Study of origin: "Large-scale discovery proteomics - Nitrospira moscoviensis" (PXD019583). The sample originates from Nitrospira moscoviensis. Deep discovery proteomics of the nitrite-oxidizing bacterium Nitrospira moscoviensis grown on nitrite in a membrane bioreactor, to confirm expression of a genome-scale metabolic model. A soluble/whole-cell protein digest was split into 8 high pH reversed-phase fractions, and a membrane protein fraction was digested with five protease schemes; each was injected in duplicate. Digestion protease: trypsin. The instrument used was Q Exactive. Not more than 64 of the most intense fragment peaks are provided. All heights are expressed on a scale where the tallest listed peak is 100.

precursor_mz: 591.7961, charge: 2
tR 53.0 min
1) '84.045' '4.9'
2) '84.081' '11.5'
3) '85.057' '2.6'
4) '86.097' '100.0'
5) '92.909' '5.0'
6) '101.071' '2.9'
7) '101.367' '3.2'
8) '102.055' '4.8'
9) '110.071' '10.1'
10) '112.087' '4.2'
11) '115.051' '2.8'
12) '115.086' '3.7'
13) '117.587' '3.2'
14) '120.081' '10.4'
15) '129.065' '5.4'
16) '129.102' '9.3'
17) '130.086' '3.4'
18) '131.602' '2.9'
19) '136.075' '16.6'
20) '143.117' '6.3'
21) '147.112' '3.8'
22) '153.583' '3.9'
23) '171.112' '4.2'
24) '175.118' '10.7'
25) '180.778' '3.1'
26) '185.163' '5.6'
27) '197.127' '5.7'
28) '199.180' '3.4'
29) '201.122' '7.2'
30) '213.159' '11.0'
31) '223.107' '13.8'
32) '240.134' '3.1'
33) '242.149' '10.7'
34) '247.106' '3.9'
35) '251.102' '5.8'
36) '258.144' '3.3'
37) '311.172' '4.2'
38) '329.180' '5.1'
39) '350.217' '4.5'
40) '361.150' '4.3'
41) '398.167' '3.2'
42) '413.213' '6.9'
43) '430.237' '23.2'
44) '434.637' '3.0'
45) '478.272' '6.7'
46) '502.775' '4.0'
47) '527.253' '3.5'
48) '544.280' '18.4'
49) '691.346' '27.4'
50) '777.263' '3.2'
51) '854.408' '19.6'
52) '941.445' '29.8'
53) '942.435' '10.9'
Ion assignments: 175.12 is y1, 430.24 is y4, 544.28 is y5, 691.35 is y6, 854.41 is y7, 941.45 is y8, 129.07 is b2, 242.15 is b3, 329.18 is b4, 413.21 is y4-NH3, 527.25 is y5-NH3, 311.17 is b4-H2O, 101.07 is a2, 143.12 is internal GL-CO, 171.11 is internal GL, 201.12 is internal LS, 223.11 is internal SY-CO, 240.13 is internal GLS-H2O, 251.10 is internal SY, 258.14 is internal GLS, 398.17 is internal SYF, 86.10 is Imm-L/I, 112.09 is Imm-R-NH3, 120.08 is Imm-F, 136.08 is Imm-Y
Match: AGLSYFNPTGR
Posterior probability: 0.99
Elemental formula: C53H79N15O16
Monoisotopic mass: 1181.5829 Da
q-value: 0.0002
Protein's organism: Nitrospira moscoviensis